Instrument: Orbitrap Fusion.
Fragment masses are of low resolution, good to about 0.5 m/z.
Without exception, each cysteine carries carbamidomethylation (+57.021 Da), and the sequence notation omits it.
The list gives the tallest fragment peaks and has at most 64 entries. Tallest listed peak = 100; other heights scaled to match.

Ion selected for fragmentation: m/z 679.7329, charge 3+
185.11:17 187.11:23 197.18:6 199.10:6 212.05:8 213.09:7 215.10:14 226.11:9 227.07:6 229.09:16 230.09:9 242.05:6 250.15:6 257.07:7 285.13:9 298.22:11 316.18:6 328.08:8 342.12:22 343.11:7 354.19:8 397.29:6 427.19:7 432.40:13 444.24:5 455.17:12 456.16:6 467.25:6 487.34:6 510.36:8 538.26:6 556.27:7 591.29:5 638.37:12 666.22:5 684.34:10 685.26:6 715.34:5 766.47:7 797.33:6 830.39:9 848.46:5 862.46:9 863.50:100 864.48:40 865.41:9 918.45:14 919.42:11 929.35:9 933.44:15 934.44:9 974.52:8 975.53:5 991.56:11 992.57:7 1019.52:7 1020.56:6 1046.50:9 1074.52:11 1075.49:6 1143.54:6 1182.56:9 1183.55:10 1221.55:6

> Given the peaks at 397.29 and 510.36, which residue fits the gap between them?
Measured gap 113.07 versus residue mass 113.08: a match to leucine or isoleucine (L/I).

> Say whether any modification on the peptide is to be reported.
Yes. Modification list: a heavy SILAC label on K2 and a heavy SILAC label on R17.

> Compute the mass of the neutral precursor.
Result 2036.177 Da; calc: (m/z − 1.00728) × 3.

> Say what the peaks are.
185.11 y1; 298.22 y2; 397.29 y3; 199.10 y3^2+; 510.36 y4; 638.37 y5; 766.47 y6; 863.50 y7; 432.40 y7^2+; 991.56 y8; 250.15 b2; 591.29 b5; 933.44 b8; 467.25 b8^2+; 1046.50 b9; 974.52 y8-17; 918.45 b16-17^2+ or b16-18^2+; 864.48 y7 iso1; 934.44 b8 iso1; 975.53 y8-17 iso1; 992.57 y8 iso1

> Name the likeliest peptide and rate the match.
LK[Label:13C(6)15N(2)]PEDITQIQPQQLVLR[Label:13C(6)15N(4)]
Probability correct: 0.99

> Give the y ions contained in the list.
y1, y2, y3, y4, y5, y6, y7 and y8.